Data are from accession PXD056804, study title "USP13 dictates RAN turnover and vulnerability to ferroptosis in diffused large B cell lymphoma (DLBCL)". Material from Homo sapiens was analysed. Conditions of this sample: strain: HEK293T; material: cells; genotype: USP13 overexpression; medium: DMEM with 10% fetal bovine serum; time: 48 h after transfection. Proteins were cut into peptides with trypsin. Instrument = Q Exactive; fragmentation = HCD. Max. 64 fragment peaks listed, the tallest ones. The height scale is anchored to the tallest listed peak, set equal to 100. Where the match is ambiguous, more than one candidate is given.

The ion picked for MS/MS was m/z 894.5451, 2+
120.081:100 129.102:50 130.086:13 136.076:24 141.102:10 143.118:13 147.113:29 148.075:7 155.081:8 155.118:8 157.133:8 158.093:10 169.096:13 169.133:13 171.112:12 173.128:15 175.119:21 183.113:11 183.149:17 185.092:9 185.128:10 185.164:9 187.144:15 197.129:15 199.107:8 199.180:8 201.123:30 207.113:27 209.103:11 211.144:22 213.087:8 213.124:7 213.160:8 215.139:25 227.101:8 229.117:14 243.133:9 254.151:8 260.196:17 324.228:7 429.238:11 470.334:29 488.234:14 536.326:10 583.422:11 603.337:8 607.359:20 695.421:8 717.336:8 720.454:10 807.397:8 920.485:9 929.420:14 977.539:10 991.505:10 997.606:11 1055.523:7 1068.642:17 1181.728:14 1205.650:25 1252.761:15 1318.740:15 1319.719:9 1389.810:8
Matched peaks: 147.113 -> y1, 260.196 -> y2, 470.334 -> y4, 583.422 -> y5, 997.606 -> y9, 1068.642 -> y10, 1181.728 -> y11, 1252.761 -> y12, 1389.810 -> y13, 695.421 -> y13^2, 215.139 -> b2, 536.326 -> b5, 607.359 -> b6, 720.454 -> b7, 977.539 -> b10, 1205.650 -> b12, 603.337 -> b12^2, 1318.740 -> b13, 129.102 -> y1-H2O, 130.086 -> y1-NH3, 197.129 -> b2-H2O, 187.144 -> a2, 324.228 -> int(LPI)
Call: TLLAHAIAGELDLPILK, 99%
Elemental formula: C83H142N20O23; Calculated monoisotopic mass: 1787.0557 Da; Mass error: +11.2 ppm; Share of listed intensity explained: 40%; Cleavages seen: 11 of 16; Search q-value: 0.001; Protein: Nuclear valosin-containing protein-like (NVL, O15381); Protein positions: 312-328; Measured neutral mass: 1787.076 Da; Residues the ladder does not order: T1-L2, L3-A4, G9-E10, L11-D12, P14-I15